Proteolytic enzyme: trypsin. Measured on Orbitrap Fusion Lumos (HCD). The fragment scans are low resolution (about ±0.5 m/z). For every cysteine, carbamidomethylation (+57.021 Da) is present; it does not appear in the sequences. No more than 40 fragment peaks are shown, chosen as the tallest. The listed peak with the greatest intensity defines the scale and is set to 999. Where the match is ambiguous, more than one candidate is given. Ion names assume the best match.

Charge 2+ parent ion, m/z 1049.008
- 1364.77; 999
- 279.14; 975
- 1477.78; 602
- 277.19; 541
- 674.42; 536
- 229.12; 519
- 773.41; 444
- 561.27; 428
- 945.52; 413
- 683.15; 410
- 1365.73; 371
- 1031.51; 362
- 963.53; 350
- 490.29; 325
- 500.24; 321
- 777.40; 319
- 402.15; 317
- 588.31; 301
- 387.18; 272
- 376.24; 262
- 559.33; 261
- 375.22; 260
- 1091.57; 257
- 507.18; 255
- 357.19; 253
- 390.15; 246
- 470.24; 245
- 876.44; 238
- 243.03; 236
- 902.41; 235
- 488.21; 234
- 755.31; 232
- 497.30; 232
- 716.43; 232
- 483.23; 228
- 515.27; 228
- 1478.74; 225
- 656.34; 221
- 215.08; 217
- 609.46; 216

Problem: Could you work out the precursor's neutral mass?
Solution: Evaluating 2 × (m/z − 1.00728) gives 2096.001 Da.

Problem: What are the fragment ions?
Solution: 277.19 (b2) | 279.14 (y2) | 376.24 (b3) | 390.15 (y3-18) | 507.18 (y4) | 716.43 (y6-17) | 777.40 (b7) | 902.41 (y8-17) | 945.52 (b9-18) | 963.53 (b9) | 1091.57 (b10) | 1364.77 (b13) | 1365.73 (b13 isotope) | 1477.78 (b14) | 1478.74 (b14 isotope)

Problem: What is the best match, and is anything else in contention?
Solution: IYVSEGQSVQSGELIVEME
Certainty: very high, 99%
Not ruled out: n/a

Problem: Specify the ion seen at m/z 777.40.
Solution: mz=777.40; ion=b7; description=the first 7 residues (IYVSEGQ), charge 1+

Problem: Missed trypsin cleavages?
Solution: No missed sites.

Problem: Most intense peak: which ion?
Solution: The m/z 1364.77 peak is b13, meaning the first 13 residues (IYVSEGQSVQSGE), charge 1+.

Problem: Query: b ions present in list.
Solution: b2, b3, b7, b9, b10, b13 and b14.